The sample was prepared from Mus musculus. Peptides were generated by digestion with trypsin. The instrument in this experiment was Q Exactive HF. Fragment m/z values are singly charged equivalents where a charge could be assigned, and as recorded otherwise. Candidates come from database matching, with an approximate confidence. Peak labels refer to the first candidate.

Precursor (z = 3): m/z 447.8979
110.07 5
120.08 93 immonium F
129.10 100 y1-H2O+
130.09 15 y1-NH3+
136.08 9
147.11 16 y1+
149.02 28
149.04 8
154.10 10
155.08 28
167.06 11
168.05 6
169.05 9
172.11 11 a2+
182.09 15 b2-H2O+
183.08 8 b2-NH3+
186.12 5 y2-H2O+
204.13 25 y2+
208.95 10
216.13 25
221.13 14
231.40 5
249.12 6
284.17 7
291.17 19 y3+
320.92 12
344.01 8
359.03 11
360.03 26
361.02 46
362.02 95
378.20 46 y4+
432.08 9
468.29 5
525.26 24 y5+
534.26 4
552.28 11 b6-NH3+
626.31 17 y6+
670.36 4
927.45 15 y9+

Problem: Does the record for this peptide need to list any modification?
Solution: Modifications to report: none.

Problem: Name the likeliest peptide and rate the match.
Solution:
  QASKPGFTFSSGK (99%)

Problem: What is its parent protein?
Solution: Coilin (Coil, Q5SU73), residues 291 to 303.

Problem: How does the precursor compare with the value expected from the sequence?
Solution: Error -0.4 ppm vs. calculated m/z 447.8981.

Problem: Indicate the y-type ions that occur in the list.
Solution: y1, y2, y3, y4, y5, y6 and y9.

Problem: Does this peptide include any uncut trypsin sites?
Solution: No.